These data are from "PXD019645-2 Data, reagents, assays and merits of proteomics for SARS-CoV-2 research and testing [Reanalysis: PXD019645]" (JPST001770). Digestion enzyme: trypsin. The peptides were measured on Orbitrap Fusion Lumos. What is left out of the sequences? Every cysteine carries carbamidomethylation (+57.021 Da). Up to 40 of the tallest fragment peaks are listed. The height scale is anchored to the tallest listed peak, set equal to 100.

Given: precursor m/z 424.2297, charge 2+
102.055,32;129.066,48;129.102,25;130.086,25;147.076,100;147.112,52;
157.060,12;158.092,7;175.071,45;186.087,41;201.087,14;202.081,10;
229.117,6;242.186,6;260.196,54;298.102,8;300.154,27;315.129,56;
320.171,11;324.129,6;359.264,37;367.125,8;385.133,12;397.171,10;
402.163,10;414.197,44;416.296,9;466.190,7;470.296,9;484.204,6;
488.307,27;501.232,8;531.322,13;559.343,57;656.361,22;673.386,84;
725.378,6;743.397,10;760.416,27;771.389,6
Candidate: SSNAEVIK
Confidence: almost certain, 99%
Molecular formula: C35H62N10O14
Calculated monoisotopic mass: 846.4447 Da
Share of listed intensity explained: 84%
Cleavages seen: 7 of 7
Peak labels: imm(E) 102.055, y1-H2O 129.102, y1-NH3 130.086, a2 147.076, y1 147.112, b2-H2O 157.060, int(NA-CO) 158.092, b2 175.071, int(NA) 186.087, int(AE) 201.087, int(SN) 202.081, int(EV) 229.117, y2-H2O 242.186, y2 260.196, int(AEV) 300.154, int(NAE) 315.129, y3 359.264, int(SNAE) 402.163, int(NAEV) 414.197, y4-H2O 470.296, y4 488.307, y5 559.343, y6-NH3 656.361, y6 673.386, y7-NH3 743.397, y7 760.416